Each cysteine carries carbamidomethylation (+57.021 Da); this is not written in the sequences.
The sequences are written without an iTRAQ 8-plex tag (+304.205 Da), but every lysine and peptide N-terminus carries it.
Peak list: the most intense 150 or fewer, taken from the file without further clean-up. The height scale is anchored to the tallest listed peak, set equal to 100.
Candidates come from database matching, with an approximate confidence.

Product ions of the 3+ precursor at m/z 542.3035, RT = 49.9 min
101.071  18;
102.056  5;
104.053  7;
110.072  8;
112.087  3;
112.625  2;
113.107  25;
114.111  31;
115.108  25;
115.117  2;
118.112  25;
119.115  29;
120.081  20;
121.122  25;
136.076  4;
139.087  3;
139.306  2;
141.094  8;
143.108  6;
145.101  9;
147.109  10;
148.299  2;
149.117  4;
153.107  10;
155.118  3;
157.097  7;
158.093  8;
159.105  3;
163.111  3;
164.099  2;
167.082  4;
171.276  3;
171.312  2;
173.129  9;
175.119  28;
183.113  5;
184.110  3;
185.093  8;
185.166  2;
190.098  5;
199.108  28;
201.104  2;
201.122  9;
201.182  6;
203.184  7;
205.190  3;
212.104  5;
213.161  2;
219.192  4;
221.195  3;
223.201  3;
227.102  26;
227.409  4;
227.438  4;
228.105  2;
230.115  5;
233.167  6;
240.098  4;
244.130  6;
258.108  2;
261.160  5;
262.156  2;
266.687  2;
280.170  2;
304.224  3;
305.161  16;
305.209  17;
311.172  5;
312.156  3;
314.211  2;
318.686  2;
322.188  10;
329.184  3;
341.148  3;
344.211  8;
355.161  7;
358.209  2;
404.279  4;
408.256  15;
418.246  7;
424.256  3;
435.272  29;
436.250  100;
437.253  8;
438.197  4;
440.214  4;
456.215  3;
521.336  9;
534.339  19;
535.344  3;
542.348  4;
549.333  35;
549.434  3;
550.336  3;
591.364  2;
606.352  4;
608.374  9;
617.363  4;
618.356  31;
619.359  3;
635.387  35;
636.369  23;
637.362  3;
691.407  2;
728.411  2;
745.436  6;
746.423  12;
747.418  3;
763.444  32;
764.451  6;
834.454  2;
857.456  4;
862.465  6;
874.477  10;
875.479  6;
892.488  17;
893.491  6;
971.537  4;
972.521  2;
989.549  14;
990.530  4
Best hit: MLSPEQTVLFR
ID confidence: 99%
Calculated mass: 1623.8961 Da | Bond coverage: 10 of 10 | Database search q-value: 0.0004 | Measured neutral mass: 1623.889 Da
Peak identities: 436.25: b1; 549.33: b2; 635.39: y5; 763.44: y6; 618.36: b3-H2O; 114.11: tag reporter; 119.12: tag reporter; 435.27: y3; 175.12: y1; 199.11: int PE-CO; 227.10: int PE; 113.11: tag reporter; 115.11: tag reporter; 121.12: tag reporter; 118.11: tag reporter; 636.37: b3; 534.34: y4; 101.07: immonium Q; 892.49: y7; 305.16: y2-NH3; 408.26: a1; 989.55: y8; 746.42: y6-NH3; 874.48: y7-H2O; 322.19: y2; 521.34: a2; 201.12: int LS; 173.13: int LS-CO; 608.37: a3; 158.09: y1-NH3; 185.09: int SP; 437.25: b1 M+1; 104.05: immonium M; 418.25: y3-NH3; 157.10: int SP-CO; 355.16: int PEQ; 745.44: y6-H2O; 233.17: int LF-CO; 875.48: y7-H2O M+1; 764.45: y6 M+1; 893.49: y7 M+1; 862.47: b5; 311.17: int QTV-H2O; 230.12: int QT; 183.11: int LS-H2O; 212.10: int QT-H2O; 261.16: int LF; 102.06: immonium E; 990.53: b6; 167.08: int SP-H2O; 240.10: int EQ-H2O; 971.54: y8-H2O; 619.36: b3-H2O M+1; 112.09: immonium R-NH3; 329.18: int QTV; 550.34: b2 M+1; 535.34: y4 M+1; 258.11: int EQ; 115.12: tag reporter; 213.16: int VL; 972.52: b6-H2O; 228.11: int PE M+1; 185.17: int VL-CO

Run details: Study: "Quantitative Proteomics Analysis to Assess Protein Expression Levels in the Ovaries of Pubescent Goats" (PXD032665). The sample material stems from Capra hircus. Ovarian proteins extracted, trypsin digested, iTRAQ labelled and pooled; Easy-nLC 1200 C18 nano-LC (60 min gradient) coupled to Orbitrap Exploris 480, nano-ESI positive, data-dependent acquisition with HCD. Experimental condition: strain: Anhui white goat; material: ovary; itraq mix: prepubertal and pubertal ovaries. Digest: trypsin.